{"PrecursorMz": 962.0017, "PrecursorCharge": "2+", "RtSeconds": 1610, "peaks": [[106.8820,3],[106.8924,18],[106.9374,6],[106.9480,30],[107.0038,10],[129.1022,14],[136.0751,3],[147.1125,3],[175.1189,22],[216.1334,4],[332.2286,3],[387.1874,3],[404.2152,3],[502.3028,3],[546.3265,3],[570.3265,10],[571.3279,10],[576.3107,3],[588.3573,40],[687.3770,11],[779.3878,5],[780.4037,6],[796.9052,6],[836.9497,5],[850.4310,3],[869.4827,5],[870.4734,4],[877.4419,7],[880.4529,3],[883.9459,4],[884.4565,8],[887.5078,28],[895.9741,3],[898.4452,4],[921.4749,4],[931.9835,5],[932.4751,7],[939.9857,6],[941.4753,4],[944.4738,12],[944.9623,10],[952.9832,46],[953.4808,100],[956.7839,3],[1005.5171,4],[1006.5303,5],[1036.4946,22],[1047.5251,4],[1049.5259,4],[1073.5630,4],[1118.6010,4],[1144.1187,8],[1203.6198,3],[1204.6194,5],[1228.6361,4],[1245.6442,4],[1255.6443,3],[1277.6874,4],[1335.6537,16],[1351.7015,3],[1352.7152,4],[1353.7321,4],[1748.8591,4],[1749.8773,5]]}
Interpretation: YSLGEKTAADAIDSAVRR
Certainty: high
Formula: C81H135N25O29
Monoisotopic mass: 1921.9858 Da
Precursor error: +1.6 ppm
Bond coverage: 12 of 17
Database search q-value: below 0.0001
From protein: 3-isopropylmalate dehydrogenase (leuB, B2UQ84)
Protein positions: 318-335
Marked peaks:
175.12 → y1
588.36 → y5
887.51 → y8
1073.56 → y10
1245.64 → y12
687.38 → y13++
780.40 → y15++
836.95 → y16++
880.45 → y17++
779.39 → b7
850.43 → b8
921.47 → b9
1036.49 → b10
1335.65 → b13
796.91 → b16++
1748.86 → b17
571.33 → y5-NH3
869.48 → y8-H2O
870.47 → y8-NH3
1228.64 → y12-NH3
952.98 → p-H2O++
953.48 → p-NH3++
387.19 → SLGE internal
136.08 → immonium Y
1749.88 → b17 iso1

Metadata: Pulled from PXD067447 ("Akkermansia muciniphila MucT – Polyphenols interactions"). Organism of origin: Akkermansia muciniphila ATCC BAA-835. Recorded for this sample: strain: MucT (ATCC BAA-835); material: cells; medium: basal medium; treatment: vehicle control; time: 21 h. Cleaved with trypsin. Instrument used: Orbitrap Exploris 480. Fragmentation used: HCD.